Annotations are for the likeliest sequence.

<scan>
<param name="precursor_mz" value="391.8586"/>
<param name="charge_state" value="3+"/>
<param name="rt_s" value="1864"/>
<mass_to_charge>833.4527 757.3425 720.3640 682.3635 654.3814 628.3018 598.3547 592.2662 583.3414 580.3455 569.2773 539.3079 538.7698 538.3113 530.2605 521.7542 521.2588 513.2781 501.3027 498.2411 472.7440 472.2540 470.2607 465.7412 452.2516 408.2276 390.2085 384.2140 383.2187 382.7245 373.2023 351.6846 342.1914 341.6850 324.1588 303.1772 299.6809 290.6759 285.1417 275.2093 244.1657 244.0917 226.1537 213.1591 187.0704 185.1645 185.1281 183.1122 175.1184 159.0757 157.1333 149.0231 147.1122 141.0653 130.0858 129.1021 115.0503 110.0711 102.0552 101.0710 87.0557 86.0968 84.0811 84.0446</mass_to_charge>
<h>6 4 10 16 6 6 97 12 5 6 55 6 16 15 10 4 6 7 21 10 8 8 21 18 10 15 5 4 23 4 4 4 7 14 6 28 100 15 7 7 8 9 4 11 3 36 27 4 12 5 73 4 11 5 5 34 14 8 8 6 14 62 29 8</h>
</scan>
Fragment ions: y1 (175.1184), y2 (303.1772), y5^2 (351.6846), y6^2 (408.2276), y7^2 (465.7412), y8^2 (530.2605), b2 (115.0503), b3 (244.0917), b6 (628.3018), y8-H2O^2 (521.2588), y8-NH3^2 (521.7542), a2 (87.0557), Imm-E-H2O (84.0446), Imm-L/I (86.0968), Imm-Q (101.0710), Imm-E (102.0552)
Best hit: GGEDLRQDQR [0.99]
Theoretical neutral mass: 1172.5534 Da | Error: +0.5 ppm | Share of listed intensity explained: 22% | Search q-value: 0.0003 | Protein: DNA-dependent protein kinase catalytic subunit (PRKDC, P78527) | Residues: 3754-3763 | Observed mass: 1172.554 Da

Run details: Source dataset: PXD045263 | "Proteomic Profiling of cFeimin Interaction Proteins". Organism of origin: Homo sapiens. The study searches for proteins that bind cFeimin in human skeletal muscle cells. Flag-tagged cFeimin was overexpressed by adenoviral infection in HSkMC cells, pulled down with anti-Flag beads after 48 h of differentiation, and two SDS-PAGE gel regions were analysed by mass spectrometry. Sample details: strain: HSkMC; material: skeletal muscle cells; genotype: overexpression of Flag-tagged cFeimin; treatment: adenoviral infection; bait Flag-cFeimin; time: 48 h differentiation; extract: anti-Flag (DYKDDDK) agarose pull-down; fraction: gel region 75-150 kDa. Cleavage enzyme: trypsin. These are HCD spectra acquired on Orbitrap Fusion.